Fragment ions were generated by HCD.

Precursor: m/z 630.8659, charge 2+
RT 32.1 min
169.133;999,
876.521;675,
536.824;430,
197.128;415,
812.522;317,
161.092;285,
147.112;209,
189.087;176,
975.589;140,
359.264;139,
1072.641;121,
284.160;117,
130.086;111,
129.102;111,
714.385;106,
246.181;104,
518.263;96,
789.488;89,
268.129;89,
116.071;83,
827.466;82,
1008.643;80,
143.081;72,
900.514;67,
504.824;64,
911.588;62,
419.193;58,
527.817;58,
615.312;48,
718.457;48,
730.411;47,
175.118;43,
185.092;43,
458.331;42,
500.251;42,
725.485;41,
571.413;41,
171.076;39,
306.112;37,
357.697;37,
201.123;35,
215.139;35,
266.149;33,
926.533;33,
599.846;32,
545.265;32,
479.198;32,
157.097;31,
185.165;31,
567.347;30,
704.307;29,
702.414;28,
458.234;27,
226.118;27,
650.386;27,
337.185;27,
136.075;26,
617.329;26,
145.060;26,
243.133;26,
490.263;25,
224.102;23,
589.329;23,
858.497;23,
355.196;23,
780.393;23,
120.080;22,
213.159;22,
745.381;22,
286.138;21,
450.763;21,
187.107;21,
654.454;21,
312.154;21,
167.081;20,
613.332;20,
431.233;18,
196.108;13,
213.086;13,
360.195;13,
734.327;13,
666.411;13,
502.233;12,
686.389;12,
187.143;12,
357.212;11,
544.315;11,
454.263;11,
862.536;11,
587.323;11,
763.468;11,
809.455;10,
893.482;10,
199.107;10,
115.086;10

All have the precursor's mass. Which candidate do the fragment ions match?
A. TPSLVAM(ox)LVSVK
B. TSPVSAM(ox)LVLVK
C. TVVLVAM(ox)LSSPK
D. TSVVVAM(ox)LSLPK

Answer: B
Matched b and y ions by option: 5 for A, 13 for B, 3 for C and 4 for D.

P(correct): 99%
Fragment matches:
  129.102 y1-H2O+
  130.086 y1-NH3+
  147.112 y1+
  157.097 SP-CO internal
  161.092 a2+
  167.081 SP-H2O internal
  169.133 PV-CO internal
  171.076 b2-H2O+
  185.092 SP internal
  185.165 LV-CO internal
  187.107 VS internal
  189.087 b2+
  197.128 PV internal
  213.159 LV internal
  246.181 y2+
  266.149 SPV-H2O internal
  268.129 b3-H2O+
  284.160 SPV internal
  286.138 b3+
  306.112 SAM(ox) internal
  355.196 PVSA internal
  359.264 y3+
  360.195 M(ox)LV internal
  419.193 SAM(ox)L internal
  431.233 AM(ox)LV internal
  458.331 y4+
  502.233 PVSAM(ox) internal
  504.824 y10-CH4SO++
  527.817 y10-H2O++
  536.824 y10++
  571.413 y5+
  615.312 PVSAM(ox)L internal
  654.454 y6-CH4SO+
  718.457 y6+
  789.488 y7+
  812.522 y8-CH4SO+
  876.521 y8+
  911.588 y9-CH4SO+
  975.589 y9+
  1008.643 y10-CH4SO+
  1072.641 y10+